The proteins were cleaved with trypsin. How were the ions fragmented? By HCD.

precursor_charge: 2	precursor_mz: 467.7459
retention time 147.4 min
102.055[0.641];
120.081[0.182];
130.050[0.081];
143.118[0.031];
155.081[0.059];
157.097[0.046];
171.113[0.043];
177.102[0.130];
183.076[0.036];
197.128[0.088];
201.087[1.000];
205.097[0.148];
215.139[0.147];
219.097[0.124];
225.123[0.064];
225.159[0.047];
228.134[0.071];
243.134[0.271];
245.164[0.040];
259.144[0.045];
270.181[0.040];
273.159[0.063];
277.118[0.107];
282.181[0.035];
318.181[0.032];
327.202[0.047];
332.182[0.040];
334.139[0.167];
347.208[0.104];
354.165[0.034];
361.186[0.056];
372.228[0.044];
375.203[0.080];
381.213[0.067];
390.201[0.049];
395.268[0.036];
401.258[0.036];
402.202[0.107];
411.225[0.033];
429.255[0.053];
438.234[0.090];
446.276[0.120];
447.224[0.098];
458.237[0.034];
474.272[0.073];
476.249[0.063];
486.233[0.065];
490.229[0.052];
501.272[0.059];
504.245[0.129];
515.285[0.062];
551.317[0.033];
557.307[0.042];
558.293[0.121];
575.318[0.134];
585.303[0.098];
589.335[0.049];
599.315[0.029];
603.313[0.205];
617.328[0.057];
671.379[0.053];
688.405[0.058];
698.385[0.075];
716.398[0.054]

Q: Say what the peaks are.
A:
219.097: y2 +EA
332.182: y3 +L
157.097: b2 +VG
270.181: b3 +L
327.202: b4 +G
474.272: b5 +F
603.313: b6 +E
716.398: b7 +L
201.087: y2-18
585.303: b6-18
698.385: b7-18
446.276: a5
575.318: a6
688.405: a7
228.134: int(GLG)
318.181: int(LGF)
334.139: int(GFE)
375.203: int(GLGF)
390.201: int(FEL)
447.224: int(LGFE)
102.055: immonium E
120.081: immonium F

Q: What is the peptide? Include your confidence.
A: VGLGFELEA
Conf.: 99%
Competing matches: none close